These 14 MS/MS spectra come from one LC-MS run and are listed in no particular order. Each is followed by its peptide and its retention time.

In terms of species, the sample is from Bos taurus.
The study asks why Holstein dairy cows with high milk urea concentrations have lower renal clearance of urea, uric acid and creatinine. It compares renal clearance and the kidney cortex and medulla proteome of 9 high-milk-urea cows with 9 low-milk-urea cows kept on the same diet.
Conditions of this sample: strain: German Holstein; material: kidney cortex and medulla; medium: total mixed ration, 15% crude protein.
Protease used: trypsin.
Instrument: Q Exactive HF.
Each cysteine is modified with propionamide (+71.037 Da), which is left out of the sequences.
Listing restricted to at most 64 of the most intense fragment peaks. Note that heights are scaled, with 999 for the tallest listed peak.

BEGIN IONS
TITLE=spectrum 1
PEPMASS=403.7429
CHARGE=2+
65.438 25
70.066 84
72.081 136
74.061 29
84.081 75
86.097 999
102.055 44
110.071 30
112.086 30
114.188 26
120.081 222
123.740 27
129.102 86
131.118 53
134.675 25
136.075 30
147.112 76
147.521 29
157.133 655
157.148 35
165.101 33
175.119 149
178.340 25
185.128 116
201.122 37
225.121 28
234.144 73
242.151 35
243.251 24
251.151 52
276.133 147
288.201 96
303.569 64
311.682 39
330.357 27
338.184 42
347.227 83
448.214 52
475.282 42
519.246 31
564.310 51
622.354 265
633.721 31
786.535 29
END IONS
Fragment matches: 147.112 -> y1 | 234.144 -> y2 | 347.227 -> y3 | 475.282 -> y4 | 622.354 -> y5 | 311.682 -> y5++ | 185.128 -> b2 | 129.102 -> y1-H2O | 157.133 -> a2 | 201.122 -> int LS | 242.151 -> int QL | 276.133 -> int FQ | 84.081 -> K-NH3 immonium | 86.097 -> L/I immonium | 120.081 -> F immonium
Top hit: ALFQLSK (very high)
RT (min): 44.4

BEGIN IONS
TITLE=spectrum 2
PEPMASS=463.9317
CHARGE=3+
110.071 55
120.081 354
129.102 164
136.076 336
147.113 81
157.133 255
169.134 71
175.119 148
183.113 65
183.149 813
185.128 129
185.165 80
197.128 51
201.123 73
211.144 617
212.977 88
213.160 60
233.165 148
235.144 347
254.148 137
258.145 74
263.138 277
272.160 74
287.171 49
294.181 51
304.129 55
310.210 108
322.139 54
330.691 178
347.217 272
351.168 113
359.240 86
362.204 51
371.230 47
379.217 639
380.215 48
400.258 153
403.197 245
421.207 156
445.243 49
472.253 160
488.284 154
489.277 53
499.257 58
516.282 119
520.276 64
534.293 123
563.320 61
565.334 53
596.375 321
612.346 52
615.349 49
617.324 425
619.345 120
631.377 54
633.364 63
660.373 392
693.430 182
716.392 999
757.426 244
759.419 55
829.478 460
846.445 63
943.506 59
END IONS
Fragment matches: 147.113 -> y1 | 351.168 -> y3 | 563.320 -> y5 | 660.373 -> y6 | 330.691 -> y6++ | 757.426 -> y7 | 379.217 -> y7++ | 263.138 -> b2 | 534.293 -> b5 | 633.364 -> b6 | 129.102 -> y1-H2O | 287.171 -> y3-CH4SO | 400.258 -> y4-CH4SO | 596.375 -> y6-CH4SO | 693.430 -> y7-CH4SO | 347.217 -> y7-CH4SO++ | 445.243 -> b4-H2O | 516.282 -> b5-H2O | 615.349 -> b6-H2O | 235.144 -> a2 | 254.148 -> int ISA-H2O | 258.145 -> int SAV | 272.160 -> int ISA | 294.181 -> int VPP | 310.210 -> int PVL | 371.230 -> int VISA | 136.076 -> Y immonium
Top hit: YVISAVPPVLGM[Oxidation]K (very high)
RT (min): 58.5

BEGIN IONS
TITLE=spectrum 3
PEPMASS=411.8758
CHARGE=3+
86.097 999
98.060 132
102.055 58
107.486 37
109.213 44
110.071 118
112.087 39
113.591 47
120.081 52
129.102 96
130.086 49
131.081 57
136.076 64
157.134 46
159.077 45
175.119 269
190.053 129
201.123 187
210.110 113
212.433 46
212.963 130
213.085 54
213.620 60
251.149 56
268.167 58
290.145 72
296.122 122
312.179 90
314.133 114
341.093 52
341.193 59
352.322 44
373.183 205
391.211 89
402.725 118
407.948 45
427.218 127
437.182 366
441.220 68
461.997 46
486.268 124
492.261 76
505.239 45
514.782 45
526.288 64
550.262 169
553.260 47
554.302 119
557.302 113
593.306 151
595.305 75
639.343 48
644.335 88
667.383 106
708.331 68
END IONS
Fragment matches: 175.119 -> y1 | 290.145 -> y2 | 437.182 -> y3 | 550.262 -> y4 | 708.331 -> y6 | 427.218 -> b4 | 526.288 -> b5 | 373.183 -> y3-CH4SO | 486.268 -> y4-CH4SO | 557.302 -> y5-CH4SO | 644.335 -> y6-CH4SO | 595.305 -> b6-H2O | 296.122 -> int PDT-H2O | 314.133 -> int PDT | 86.097 -> L/I immonium | 112.087 -> R-NH3 immonium
Top hit: LPDTVSAIM[Oxidation]DR (very high)
RT (min): 41.3

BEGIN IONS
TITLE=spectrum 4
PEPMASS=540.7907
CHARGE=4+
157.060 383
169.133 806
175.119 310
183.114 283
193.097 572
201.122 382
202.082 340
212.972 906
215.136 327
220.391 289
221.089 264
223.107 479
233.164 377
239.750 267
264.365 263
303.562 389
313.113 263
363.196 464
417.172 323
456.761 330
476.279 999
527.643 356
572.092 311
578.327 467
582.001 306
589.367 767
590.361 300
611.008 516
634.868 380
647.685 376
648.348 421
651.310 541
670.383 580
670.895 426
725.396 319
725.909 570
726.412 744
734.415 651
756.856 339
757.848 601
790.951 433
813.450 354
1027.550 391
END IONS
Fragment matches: 175.119 -> y1 | 363.196 -> y3 | 476.279 -> y4 | 589.367 -> y5 | 726.412 -> y6 | 813.450 -> y7 | 456.761 -> y8++ | 1027.550 -> y9 | 578.327 -> y10++ | 634.868 -> y11++ | 670.383 -> y12++ | 734.415 -> y13++ | 790.951 -> y14++ | 527.643 -> y14+++ | 582.001 -> y15+++ | 611.008 -> y16+++ | 202.082 -> b2 | 417.172 -> b4 | 725.909 -> y13-NH3++ | 313.113 -> b3-NH3 | 215.136 -> int IT
Top hit: NSQSYIQAIKDVSHLITSR (very high)
RT (min): 67.1

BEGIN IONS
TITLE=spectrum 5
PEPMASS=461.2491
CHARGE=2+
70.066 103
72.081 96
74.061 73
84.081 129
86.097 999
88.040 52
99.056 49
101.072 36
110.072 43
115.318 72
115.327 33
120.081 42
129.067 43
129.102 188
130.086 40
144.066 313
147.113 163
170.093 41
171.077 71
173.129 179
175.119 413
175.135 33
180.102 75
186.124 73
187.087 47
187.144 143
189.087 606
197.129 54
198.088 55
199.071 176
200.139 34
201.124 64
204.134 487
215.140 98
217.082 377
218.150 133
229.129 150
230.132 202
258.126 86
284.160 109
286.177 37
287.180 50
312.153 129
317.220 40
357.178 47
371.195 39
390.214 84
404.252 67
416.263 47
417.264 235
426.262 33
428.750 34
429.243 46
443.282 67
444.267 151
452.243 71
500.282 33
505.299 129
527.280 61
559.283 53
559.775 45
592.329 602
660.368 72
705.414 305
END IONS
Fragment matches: 147.113 -> y1 | 218.150 -> y2 | 317.220 -> y3 | 404.252 -> y4 | 505.299 -> y5 | 592.329 -> y6 | 705.414 -> y7 | 217.082 -> b2 | 129.102 -> y1-H2O | 130.086 -> y1-NH3 | 200.139 -> y2-H2O | 201.124 -> y2-NH3 | 199.071 -> b2-H2O | 312.153 -> b3-H2O | 88.040 -> a1 | 189.087 -> a2 | 452.243 -> precursor-H2O++ | 187.144 -> int TL-CO | 197.129 -> int TL-H2O | 215.140 -> int TL | 72.081 -> V immonium | 74.061 -> T immonium | 84.081 -> K-NH3 immonium | 86.097 -> L/I immonium
Top hit: DTLSTSVAK (very high)
RT (min): 22.3

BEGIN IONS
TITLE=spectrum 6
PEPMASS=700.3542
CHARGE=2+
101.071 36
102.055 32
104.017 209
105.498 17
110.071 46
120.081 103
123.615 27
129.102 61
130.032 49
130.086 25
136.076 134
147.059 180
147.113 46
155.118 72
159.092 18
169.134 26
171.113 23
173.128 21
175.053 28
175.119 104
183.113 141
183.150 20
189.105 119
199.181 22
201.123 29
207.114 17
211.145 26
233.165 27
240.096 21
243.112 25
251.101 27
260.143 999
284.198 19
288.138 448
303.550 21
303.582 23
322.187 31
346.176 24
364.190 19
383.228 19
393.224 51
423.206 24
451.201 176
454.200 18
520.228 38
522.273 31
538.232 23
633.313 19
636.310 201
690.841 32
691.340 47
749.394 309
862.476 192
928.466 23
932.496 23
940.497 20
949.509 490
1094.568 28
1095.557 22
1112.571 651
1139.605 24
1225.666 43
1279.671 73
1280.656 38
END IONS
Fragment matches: 175.119 -> y1 | 322.187 -> y2 | 393.224 -> y3 | 636.310 -> y5 | 749.394 -> y6 | 862.476 -> y7 | 949.509 -> y8 | 1112.571 -> y9 | 1225.666 -> y10 | 288.138 -> b2 | 451.201 -> b3 | 538.232 -> b4 | 1094.568 -> y9-H2O | 147.059 -> a1 | 260.143 -> a2 | 423.206 -> a3 | 173.128 -> int SL-CO | 183.113 -> int SL-H2O | 201.123 -> int SL | 251.101 -> int YS | 102.055 -> E immonium | 120.081 -> F immonium | 136.076 -> Y immonium
Top hit: CLYSLINEAFR (very high)
RT (min): 70.4

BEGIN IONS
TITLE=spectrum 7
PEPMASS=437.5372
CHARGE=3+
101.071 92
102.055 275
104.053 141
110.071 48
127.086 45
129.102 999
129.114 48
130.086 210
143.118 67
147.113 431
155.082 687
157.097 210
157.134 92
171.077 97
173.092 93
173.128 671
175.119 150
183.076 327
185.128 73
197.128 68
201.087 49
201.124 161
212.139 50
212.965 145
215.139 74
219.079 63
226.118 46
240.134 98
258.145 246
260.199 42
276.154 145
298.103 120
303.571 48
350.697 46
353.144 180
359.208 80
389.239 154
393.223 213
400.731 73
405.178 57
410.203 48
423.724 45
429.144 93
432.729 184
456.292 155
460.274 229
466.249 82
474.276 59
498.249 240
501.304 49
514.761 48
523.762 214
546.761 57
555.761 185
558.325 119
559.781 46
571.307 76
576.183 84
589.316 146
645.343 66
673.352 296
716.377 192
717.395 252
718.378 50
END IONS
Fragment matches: 147.113 -> y1 | 276.154 -> y2 | 389.239 -> y3 | 460.274 -> y4 | 589.316 -> y5 | 359.208 -> y6++ | 432.729 -> y7++ | 498.249 -> y8++ | 555.761 -> y9++ | 201.087 -> b2 | 129.102 -> y1-H2O | 130.086 -> y1-NH3 | 258.145 -> y2-H2O | 571.307 -> y5-H2O | 350.697 -> y6-NH3++ | 400.731 -> y7-CH4SO++ | 423.724 -> y7-H2O++ | 466.249 -> y8-CH4SO++ | 523.762 -> y9-CH4SO++ | 546.761 -> y9-H2O++ | 183.076 -> b2-H2O | 298.103 -> b3-H2O | 429.144 -> b4-H2O | 576.183 -> b5-H2O | 102.055 -> a1 | 173.092 -> a2 | 405.178 -> int M[Oxidation]KE | 104.053 -> M immonium
Top hit: EADMM[Oxidation]KEALEK (very high)
RT (min): 21.0

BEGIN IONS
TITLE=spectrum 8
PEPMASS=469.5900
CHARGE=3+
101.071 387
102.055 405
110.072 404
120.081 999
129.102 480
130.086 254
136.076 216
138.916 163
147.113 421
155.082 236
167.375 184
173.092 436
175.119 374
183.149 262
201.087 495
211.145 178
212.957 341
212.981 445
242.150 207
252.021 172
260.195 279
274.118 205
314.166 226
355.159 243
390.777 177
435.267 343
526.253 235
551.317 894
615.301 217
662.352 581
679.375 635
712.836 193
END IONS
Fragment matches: 147.113 -> y1 | 260.195 -> y2 | 551.317 -> y5 | 679.375 -> y6 | 201.087 -> b2 | 314.166 -> b3 | 615.301 -> b6 | 129.102 -> y1-H2O | 130.086 -> y1-NH3 | 662.352 -> y6-NH3 | 526.253 -> b5-H2O | 173.092 -> a2 | 242.150 -> int LQ | 101.071 -> Q immonium | 102.055 -> E immonium | 120.081 -> F immonium
Top hit: AEIETALQGSFIK (very high)
RT (min): 58.1

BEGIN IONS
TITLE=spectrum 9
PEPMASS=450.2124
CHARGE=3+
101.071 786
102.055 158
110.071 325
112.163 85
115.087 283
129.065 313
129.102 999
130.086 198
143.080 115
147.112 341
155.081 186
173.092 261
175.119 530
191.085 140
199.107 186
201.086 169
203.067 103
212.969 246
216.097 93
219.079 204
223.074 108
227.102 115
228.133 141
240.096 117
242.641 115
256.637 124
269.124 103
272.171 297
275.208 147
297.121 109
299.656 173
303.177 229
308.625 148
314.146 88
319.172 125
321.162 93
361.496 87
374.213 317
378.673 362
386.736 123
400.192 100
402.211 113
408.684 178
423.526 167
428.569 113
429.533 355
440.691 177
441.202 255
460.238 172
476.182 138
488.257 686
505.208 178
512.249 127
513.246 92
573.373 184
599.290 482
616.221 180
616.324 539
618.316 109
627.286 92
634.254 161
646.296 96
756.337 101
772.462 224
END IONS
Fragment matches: 175.119 -> y1 | 303.177 -> y2 | 374.213 -> y3 | 488.257 -> y4 | 616.324 -> y5 | 201.086 -> b2 | 476.182 -> b4 | 634.254 -> b6 | 599.290 -> y5-NH3 | 173.092 -> a2 | 314.146 -> int QNA | 101.071 -> Q immonium | 102.055 -> E immonium
Top hit: AEQM[Oxidation]ASVQNAQR (very high)
RT (min): 10.2

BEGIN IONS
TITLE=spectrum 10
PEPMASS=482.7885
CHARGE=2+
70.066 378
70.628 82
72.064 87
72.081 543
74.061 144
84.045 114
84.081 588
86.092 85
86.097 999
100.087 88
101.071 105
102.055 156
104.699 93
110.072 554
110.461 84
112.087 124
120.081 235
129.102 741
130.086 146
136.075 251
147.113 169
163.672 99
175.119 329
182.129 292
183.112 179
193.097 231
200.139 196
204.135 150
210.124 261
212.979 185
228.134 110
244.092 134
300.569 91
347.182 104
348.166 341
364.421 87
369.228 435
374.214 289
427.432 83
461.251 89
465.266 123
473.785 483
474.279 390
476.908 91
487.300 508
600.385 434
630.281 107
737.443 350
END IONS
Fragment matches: 175.119 -> y1 | 374.214 -> y3 | 487.300 -> y4 | 600.385 -> y5 | 737.443 -> y6 | 369.228 -> y6++ | 228.134 -> b2 | 210.124 -> b2-H2O | 347.182 -> b3-H2O | 348.166 -> b3-NH3 | 461.251 -> b4-NH3 | 101.071 -> a1 | 200.139 -> a2 | 473.785 -> precursor-H2O++ | 474.279 -> precursor-NH3++ | 72.081 -> V immonium | 84.045 -> Q-NH3 immonium | 86.097 -> L/I immonium | 110.072 -> H immonium | 112.087 -> R-NH3 immonium
Top hit: QVHLLAQR (very high)
RT (min): 19.9

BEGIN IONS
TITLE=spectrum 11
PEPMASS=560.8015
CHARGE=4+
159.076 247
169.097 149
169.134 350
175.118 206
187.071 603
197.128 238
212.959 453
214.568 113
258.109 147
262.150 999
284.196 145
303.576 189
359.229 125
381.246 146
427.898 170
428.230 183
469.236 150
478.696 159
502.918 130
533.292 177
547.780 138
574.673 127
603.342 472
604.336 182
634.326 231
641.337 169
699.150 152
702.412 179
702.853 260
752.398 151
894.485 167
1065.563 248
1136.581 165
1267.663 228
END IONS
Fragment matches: 175.118 -> y1 | 262.150 -> y2 | 603.342 -> y5 | 702.412 -> y6 | 1065.563 -> y9 | 533.292 -> y9++ | 1267.663 -> y11 | 634.326 -> y11++ | 702.853 -> y12++ | 752.398 -> y13++ | 187.071 -> b2 | 258.109 -> b3 | 159.076 -> a2 | 169.097 -> int AP | 169.134 -> int PV-CO | 197.128 -> int PV | 284.196 -> int VAL | 381.246 -> int PVAL
Top hit: ADAPVALVVHMAPEHVLLDSR (very high)
RT (min): 68.4

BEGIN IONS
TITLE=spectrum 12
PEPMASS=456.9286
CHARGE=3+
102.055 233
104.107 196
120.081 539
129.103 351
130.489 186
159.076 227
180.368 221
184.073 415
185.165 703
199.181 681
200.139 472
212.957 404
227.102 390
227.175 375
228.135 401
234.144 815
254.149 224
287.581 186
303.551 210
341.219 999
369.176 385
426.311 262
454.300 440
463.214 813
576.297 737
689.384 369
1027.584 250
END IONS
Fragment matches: 234.144 -> y2 | 463.214 -> y4 | 576.297 -> y5 | 689.384 -> y6 | 227.175 -> b2 | 341.219 -> b3 | 454.300 -> b4 | 129.103 -> y1-H2O | 199.181 -> a2 | 200.139 -> int LN-CO | 227.102 -> int PE | 228.135 -> int LN | 102.055 -> E immonium
Top hit: ILNLPELINDSK (very high)
RT (min): 69.9

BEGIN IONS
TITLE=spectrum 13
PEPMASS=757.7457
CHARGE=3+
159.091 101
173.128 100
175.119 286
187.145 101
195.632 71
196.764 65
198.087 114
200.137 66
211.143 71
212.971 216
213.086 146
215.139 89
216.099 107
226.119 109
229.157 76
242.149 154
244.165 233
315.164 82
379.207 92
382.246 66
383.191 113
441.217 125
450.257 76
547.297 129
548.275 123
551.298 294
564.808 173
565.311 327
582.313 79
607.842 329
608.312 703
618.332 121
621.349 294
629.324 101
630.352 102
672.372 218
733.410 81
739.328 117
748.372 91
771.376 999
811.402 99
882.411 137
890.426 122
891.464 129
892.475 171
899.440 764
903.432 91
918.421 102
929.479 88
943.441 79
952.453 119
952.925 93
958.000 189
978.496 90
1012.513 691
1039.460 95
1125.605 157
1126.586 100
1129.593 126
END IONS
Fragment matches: 175.119 -> y1 | 379.207 -> y3 | 551.298 -> y5 | 608.312 -> y6 | 771.376 -> y7 | 899.440 -> y8 | 1012.513 -> y9 | 1125.605 -> y10 | 216.099 -> b2 | 315.164 -> b3 | 565.311 -> b5 | 630.352 -> b12++ | 882.411 -> y8-NH3 | 441.217 -> y8-H2O++ | 198.087 -> b2-H2O | 547.297 -> b5-H2O | 548.275 -> b5-NH3 | 618.332 -> b6-H2O | 1129.593 -> b11-NH3 | 564.808 -> b11-H2O++ | 621.349 -> b12-H2O++ | 200.137 -> int AK | 213.086 -> int PD | 242.149 -> int LQ | 383.191 -> int PDGL
Top hit: QSVLHAKPDGLILQYGTAGFR (very high)
RT (min): 53.7

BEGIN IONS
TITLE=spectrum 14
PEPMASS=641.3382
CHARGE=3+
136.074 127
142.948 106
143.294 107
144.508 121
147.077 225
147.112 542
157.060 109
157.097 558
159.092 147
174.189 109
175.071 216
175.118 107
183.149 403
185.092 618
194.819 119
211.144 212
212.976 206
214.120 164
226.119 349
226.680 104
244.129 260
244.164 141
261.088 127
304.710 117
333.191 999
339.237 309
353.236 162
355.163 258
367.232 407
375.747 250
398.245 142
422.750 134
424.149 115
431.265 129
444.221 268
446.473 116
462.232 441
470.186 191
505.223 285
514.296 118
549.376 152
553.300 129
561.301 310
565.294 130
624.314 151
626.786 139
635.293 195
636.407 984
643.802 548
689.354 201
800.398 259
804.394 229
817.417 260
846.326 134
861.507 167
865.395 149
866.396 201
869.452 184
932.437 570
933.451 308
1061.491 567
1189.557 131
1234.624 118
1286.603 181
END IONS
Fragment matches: 147.112 -> y1 | 333.191 -> y2 | 462.232 -> y3 | 561.301 -> y4 | 689.354 -> y5 | 817.417 -> y6 | 932.437 -> y7 | 1061.491 -> y8 | 1189.557 -> y9 | 1286.603 -> y10 | 643.802 -> y10++ | 869.452 -> y14++ | 185.092 -> b2 | 636.407 -> b6 | 367.232 -> b7++ | 861.507 -> b8 | 431.265 -> b8++ | 553.300 -> b10++ | 444.221 -> y3-H2O | 800.398 -> y6-NH3 | 635.293 -> y10-NH3++ | 804.394 -> y13-NH3++ | 422.750 -> b8-NH3++ | 157.097 -> a2 | 183.149 -> int PL-CO | 211.144 -> int PL | 226.119 -> int PQ | 339.237 -> int PLK | 355.163 -> int PQE | 470.186 -> int PQED | 549.376 -> int PLKPL | 565.294 -> int PLPQE | 159.092 -> W immonium
Top hit: SPLKPLPQEDQQVEWK (very high)
RT (min): 42.2